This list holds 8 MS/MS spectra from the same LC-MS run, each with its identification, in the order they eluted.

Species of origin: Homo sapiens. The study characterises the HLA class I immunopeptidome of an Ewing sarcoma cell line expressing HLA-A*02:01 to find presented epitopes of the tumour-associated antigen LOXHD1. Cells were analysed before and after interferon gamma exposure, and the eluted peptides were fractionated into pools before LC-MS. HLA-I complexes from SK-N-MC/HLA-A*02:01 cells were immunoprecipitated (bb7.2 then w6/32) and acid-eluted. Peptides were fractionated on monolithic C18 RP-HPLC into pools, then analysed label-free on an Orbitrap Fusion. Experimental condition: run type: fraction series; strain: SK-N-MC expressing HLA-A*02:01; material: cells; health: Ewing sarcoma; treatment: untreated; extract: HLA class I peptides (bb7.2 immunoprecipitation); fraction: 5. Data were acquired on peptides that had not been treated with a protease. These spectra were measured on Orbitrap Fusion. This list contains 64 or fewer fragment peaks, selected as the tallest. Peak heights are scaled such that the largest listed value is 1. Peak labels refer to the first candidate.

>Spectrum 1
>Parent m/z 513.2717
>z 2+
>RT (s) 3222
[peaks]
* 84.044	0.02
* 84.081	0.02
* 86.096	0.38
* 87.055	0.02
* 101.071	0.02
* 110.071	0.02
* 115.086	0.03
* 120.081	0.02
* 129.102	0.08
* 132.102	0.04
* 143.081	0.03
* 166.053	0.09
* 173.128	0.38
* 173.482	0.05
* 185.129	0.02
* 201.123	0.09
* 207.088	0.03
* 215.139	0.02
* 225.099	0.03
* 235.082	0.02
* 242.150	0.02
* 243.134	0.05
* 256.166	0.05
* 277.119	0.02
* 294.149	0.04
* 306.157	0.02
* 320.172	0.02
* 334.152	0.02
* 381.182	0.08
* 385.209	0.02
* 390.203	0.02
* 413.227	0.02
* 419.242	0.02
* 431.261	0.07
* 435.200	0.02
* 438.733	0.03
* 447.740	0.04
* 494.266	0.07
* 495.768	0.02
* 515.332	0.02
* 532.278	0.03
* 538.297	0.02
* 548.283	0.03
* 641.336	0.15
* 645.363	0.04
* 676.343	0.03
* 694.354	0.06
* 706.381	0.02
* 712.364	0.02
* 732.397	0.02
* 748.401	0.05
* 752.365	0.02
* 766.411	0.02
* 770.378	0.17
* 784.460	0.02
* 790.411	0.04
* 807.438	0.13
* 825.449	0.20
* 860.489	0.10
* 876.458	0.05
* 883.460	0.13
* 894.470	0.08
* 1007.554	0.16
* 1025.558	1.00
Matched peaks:
166.05  y1 +M[+15.9949]
294.15  y2 +K
381.18  y3 +S
494.27  y4 +I
641.34  y5 +F
770.38  y6 +E
883.46  y7 +I
143.08  b2 +AA
256.17  b3 +I
385.21  b4 +E
532.28  b5 +F
645.36  b6 +I
732.40  b7 +S
860.49  b8 +K
277.12  y2-17
706.38  y6-64
752.37  y6-18
115.09  a2
390.20  internal IEF
84.04  Imm-E-18
84.08  Imm-K-17
86.10  Imm-L/I
120.08  Imm-F
Leading candidate: AAIEFISKM[+15.9949]
Confidence: 0.99
Mods: oxidation on M9 | Matched intensity: 34% | Neutral mass: 1024.529 Da

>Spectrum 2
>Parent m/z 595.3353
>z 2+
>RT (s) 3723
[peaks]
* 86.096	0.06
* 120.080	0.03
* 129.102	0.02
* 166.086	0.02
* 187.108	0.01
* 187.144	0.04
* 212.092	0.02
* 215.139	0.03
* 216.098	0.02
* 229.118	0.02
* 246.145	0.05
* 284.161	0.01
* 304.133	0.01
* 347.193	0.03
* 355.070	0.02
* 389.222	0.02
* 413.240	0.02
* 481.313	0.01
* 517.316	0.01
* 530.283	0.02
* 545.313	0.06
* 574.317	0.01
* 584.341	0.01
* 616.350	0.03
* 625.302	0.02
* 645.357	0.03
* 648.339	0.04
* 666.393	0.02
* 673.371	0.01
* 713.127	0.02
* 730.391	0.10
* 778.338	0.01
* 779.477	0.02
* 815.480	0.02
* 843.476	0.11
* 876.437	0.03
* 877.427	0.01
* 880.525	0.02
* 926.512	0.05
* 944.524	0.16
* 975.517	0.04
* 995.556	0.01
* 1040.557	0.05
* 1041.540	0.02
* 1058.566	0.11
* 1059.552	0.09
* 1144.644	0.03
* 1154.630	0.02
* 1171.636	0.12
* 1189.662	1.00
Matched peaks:
246.15  y2 +NL
347.19  y3 +T
574.32  y6 +GGL
645.36  y7 +A
389.22  b3 +KIM[+15.9949]
545.31  b5 +GV
616.35  b6 +A
673.37  b7 +G
730.39  b8 +G
843.48  b9 +L
944.52  b10 +T
1058.57  b11 +N
229.12  y2-17
481.31  b5-64
666.39  b8-64
779.48  b9-64
413.24  b9-18^2
880.53  b10-64
926.51  b10-18
1040.56  b11-18
1041.54  b11-17
517.32  a5
815.48  a9
1189.66  parent
304.13  internal M[+15.9949]GV
86.10  Imm-L/I
Leading candidate: KIM[+15.9949]GVAGGLTNL
Confidence: 0.99
Mods: oxidation on M3 | Matched intensity: 74% | Neutral mass: 1188.656 Da

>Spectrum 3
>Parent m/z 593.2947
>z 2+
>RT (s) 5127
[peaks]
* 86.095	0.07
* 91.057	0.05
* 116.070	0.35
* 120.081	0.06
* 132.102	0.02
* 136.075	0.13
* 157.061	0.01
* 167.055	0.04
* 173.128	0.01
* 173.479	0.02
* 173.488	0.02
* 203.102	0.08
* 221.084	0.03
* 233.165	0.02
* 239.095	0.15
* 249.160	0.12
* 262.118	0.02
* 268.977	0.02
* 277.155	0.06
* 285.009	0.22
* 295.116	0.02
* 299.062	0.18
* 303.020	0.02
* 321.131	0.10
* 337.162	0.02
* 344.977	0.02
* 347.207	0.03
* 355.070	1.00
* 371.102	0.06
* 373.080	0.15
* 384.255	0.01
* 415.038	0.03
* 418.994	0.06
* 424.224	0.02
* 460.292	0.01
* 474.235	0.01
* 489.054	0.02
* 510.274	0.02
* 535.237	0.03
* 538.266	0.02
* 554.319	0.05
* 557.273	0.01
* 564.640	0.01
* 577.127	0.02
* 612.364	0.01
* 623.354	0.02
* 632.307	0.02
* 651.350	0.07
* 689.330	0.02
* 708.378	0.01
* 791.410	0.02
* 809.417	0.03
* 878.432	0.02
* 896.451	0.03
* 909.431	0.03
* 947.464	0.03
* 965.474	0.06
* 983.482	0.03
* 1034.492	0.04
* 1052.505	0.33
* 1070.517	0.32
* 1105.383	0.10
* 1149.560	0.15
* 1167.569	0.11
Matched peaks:
116.07  y1 +P
203.10  y2 +S
535.24  y6
909.43  y10
277.16  b2 +YL
424.22  b3 +F
538.27  b5 +GG
651.35  b6 +L
708.38  b7 +G
809.42  b8 +T
896.45  b9 +S
983.48  b10 +S
1070.52  b11 +S
791.41  b8-18
965.47  b10-18
1052.51  b11-18
249.16  a2
510.27  a5
623.35  a6
262.12  internal FGG
86.10  Imm-L/I
120.08  Imm-F
136.08  Imm-Y
Leading candidate: YLFGGLGTSSSP
Confidence: 0.99
Mods: none | Matched intensity: 40% | Neutral mass: 1184.575 Da

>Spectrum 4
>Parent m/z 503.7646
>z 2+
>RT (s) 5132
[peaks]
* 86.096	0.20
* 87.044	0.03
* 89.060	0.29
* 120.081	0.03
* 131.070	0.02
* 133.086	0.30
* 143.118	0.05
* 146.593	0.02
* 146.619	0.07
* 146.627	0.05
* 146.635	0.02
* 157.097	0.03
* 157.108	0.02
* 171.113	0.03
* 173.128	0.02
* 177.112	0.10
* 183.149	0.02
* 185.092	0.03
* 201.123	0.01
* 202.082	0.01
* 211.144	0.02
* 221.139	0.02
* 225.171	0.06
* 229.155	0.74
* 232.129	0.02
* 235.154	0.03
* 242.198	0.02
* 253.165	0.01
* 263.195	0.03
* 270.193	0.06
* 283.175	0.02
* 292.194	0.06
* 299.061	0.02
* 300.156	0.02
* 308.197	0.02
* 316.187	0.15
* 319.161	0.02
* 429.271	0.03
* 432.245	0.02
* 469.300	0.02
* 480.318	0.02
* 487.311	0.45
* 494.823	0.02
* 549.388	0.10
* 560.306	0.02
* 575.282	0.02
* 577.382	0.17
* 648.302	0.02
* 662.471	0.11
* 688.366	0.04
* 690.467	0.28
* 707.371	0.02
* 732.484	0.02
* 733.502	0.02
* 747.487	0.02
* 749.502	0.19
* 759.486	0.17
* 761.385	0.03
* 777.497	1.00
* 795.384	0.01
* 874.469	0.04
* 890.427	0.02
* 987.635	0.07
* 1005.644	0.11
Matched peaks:
232.13  y2 +NV
319.16  y3 +S
432.25  y4 +I
560.31  y5 +Q
707.37  y6 +F
171.11  b2 +GL
300.16  b3 +E
575.28  b5 +FQ
688.37  b6 +I
143.12  a2
86.10  Imm-L/I
120.08  Imm-F
Leading candidate: GLEFQISNV
Confidence: 0.90
Mods: none | Matched intensity: 8% | Neutral mass: 1005.515 Da
Likely interfering peptide: RLPPLLSPL/2 at m/z 503.33, with y2 229.16, b2 270.19, y3 316.19, y4 429.27, b5 577.38, b6 690.47, b7 777.50

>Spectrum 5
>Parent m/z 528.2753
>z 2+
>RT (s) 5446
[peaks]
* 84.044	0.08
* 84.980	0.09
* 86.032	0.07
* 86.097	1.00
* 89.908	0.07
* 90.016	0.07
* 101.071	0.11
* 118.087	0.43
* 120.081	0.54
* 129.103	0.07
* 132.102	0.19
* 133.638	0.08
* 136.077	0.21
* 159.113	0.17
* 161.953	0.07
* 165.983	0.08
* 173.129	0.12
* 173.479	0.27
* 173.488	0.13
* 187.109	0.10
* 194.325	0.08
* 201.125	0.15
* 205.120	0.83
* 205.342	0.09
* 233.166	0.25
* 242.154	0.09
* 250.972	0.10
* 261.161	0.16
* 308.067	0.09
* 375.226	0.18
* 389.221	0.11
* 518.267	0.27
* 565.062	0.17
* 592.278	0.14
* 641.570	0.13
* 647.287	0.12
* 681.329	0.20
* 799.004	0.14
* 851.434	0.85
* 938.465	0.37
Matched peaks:
118.09  y1 +V
205.12  y2 +S
375.23  y4 +GL
261.16  b2 +FL
389.22  b3 +Q
518.27  b4 +E
681.33  b5 +Y
851.43  b7 +GL
938.47  b8 +S
187.11  y2-18
233.17  a2
173.13  internal LS-28
201.13  internal LS
242.15  internal LQ
84.04  Imm-E-18
86.10  Imm-L/I
101.07  Imm-Q
120.08  Imm-F
136.08  Imm-Y
Leading candidate: FLQEYGLSV
Confidence: 0.99
Mods: none | Matched intensity: 72% | Neutral mass: 1054.536 Da

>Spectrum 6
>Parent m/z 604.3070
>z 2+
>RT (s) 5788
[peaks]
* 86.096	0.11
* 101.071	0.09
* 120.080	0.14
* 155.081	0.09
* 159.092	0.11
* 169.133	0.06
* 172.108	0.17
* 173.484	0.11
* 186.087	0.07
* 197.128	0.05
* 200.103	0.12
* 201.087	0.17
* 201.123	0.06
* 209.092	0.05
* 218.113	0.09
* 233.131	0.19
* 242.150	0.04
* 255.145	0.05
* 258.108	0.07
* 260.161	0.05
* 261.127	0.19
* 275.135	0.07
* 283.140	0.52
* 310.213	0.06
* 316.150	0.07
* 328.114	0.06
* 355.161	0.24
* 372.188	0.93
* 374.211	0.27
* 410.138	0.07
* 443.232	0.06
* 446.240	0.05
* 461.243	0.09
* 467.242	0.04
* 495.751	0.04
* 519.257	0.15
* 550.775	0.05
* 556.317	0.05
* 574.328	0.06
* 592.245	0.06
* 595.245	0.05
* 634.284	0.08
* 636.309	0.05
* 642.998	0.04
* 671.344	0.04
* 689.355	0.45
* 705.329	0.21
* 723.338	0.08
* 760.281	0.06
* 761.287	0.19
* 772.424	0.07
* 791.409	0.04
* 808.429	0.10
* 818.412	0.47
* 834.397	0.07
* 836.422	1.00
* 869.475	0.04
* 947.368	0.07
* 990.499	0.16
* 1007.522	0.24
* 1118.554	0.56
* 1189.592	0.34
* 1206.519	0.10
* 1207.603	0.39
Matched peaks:
218.11  y2 +QA
275.14  y3 +G
372.19  y4 +P
519.26  y5 +F
634.28  y6 +D
834.40  y8 +SL
261.13  b2 +M[+15.9949]L
374.21  b3 +L
461.24  b4 +S
574.33  b5 +L
689.36  b6 +D
836.42  b7 +F
990.50  b9 +PG
1118.55  b10 +Q
200.10  y2-18
201.09  y2-17
258.11  y3-17
355.16  y4-17
197.13  b2-64
310.21  b3-64
443.23  b4-18
556.32  b5-18
671.34  b6-18
772.42  b7-64
818.41  b7-18
869.48  b8-64
233.13  a2
808.43  a7
1207.60  parent
155.08  internal PG
186.09  internal GQ
201.12  internal LS
283.14  internal PGQ
316.15  internal SLD
86.10  Imm-L/I
101.07  Imm-Q
120.08  Imm-F
Leading candidate: M[+15.9949]LLSLDFPGQA
Confidence: 0.99
Mods: oxidation on M1 | Matched intensity: 75% | Neutral mass: 1206.599 Da

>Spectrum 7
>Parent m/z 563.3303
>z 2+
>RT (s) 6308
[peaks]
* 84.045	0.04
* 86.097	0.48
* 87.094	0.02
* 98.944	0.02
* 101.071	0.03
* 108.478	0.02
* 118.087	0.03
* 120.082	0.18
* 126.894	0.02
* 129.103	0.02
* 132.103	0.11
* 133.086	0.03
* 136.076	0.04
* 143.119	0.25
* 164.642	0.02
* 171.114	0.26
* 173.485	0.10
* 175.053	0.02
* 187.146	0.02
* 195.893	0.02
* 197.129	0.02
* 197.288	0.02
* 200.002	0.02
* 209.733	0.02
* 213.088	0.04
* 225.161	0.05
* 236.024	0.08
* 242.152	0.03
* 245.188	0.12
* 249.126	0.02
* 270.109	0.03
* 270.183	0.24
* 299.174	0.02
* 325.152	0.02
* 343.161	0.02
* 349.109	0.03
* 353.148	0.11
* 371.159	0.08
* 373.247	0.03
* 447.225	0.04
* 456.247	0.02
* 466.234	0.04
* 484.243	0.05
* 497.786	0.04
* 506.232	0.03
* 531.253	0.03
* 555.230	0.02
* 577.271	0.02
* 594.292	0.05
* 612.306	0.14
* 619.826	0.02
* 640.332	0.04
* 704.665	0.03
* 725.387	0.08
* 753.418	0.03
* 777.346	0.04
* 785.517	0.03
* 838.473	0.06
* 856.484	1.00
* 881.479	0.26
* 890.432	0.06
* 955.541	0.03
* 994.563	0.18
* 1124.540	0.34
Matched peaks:
132.10  y1 +L
245.19  y2 +L
373.25  y3 +Q
856.48  y8
171.11  b2 +GI
270.18  b3 +V
640.33  b7
753.42  b8 +L
881.48  b9 +Q
994.56  b10 +L
838.47  y8-18
143.12  a2
197.13  internal VP
213.09  internal PD
242.15  internal LQ
270.11  internal PDG
371.16  internal PDGT
484.24  internal PDGTL
612.31  internal PDGTLQ
84.05  Imm-Q-17
86.10  Imm-L/I
101.07  Imm-Q
Leading candidate: GIVPDGTLQLL
Confidence: 0.99
Mods: none | Matched intensity: 65% | Neutral mass: 1124.646 Da

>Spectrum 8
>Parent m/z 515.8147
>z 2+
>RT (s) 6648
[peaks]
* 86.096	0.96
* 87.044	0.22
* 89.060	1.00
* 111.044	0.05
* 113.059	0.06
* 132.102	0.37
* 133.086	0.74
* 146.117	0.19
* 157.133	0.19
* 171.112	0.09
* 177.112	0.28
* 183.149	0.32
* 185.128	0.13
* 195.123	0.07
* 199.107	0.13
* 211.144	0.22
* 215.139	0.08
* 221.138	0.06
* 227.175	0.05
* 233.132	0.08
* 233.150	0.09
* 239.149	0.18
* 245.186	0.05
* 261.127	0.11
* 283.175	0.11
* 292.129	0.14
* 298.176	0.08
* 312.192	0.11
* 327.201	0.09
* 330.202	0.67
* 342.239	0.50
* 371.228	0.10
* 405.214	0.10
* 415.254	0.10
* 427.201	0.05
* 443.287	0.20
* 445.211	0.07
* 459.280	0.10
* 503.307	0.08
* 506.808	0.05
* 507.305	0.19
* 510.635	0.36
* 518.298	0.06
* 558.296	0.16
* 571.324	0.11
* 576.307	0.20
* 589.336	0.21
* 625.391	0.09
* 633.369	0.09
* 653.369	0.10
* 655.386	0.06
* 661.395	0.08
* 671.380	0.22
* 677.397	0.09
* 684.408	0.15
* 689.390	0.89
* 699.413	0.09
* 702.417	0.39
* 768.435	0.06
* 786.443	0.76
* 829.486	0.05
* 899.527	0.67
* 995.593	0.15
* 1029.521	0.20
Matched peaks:
132.10  y1 +L
245.19  y2 +I
342.24  y3 +P
261.13  b2 +M[+15.9949]L
576.31  b5 +TTL
689.39  b6 +L
786.44  b7 +P
899.53  b8 +I
227.18  y2-18
298.18  b3-64
445.21  b4-18
558.30  b5-18
625.39  b6-64
671.38  b6-18
768.44  b7-18
233.13  a2
661.40  a6
506.81  parent-18^2
507.31  parent-17^2
86.10  Imm-L/I
Leading candidate: M[+15.9949]LTTLLPIL
Confidence: 0.98
Mods: oxidation on M1 | Matched intensity: 41% | Neutral mass: 1029.615 Da